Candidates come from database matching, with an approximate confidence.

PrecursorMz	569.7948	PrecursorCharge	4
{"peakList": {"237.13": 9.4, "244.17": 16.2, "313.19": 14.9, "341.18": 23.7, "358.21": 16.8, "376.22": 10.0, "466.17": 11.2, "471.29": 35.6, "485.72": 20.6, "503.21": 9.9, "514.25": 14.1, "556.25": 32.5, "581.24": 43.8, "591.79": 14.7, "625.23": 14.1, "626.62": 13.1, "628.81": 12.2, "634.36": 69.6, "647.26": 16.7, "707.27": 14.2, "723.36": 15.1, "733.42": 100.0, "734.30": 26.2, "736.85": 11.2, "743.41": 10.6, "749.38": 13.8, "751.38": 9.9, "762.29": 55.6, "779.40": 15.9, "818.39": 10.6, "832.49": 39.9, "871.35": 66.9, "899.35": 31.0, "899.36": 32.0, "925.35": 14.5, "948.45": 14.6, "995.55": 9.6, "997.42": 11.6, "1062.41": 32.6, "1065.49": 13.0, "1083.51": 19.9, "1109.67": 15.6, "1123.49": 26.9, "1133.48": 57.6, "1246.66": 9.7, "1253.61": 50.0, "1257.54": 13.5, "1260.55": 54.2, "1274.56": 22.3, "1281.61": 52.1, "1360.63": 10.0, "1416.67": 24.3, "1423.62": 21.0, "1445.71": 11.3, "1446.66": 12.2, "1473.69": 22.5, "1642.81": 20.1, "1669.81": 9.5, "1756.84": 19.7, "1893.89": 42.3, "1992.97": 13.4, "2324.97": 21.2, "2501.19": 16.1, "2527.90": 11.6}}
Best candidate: AVLVHSGDNHGGHYVVYLNPK (confidence 99%)
Modified residues: none | Chemical formula: C103H154N30O29 | Precursor mass error: +0.1 ppm | Explained intensity: 37% | Bonds covered: 13 of 20 | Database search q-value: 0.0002 | From protein: Ubiquitin carboxyl-terminal hydrolase 7 (Usp7, Q6A4J8) | Position in protein: 453-473 | Protein's organism: Mus musculus | Order not fixed by the main ion series: A1-L3, G7-D8, N9-H10, G11-H13, P20-K21
Assigned peaks: y6 (733.42), y5 (634.36), b13 (1281.61), a13 (1253.61), y17 (1893.89), y7 (832.49), y4 (471.29), y3-NH3 (341.18), b16 (1642.81), y16 (1756.84), y3 (358.21), y2 (244.17), b8 (779.40), y13++ (749.38), y18 (1992.97), int(VYL) (376.22), y11 (1246.66), y8 (995.55), y15 (1669.81)

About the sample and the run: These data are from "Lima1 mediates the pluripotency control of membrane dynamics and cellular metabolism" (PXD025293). Sample source (organism): Mus musculus. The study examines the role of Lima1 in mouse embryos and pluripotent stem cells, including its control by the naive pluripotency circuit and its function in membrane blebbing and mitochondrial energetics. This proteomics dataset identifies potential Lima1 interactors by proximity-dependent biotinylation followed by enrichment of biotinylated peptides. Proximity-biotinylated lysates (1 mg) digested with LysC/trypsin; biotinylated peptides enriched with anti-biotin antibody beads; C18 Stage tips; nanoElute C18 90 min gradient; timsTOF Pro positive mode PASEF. Conditions of this sample: treatment: proximity-dependent biotinylation of Lima1 interactors; extract: anti-biotin antibody enrichment of biotinylated peptides. The proteins underwent trypsin digestion. Instrument: timsTOF Pro. Processing: isotope clusters collapsed and converted to charge 1; other peaks left as measured.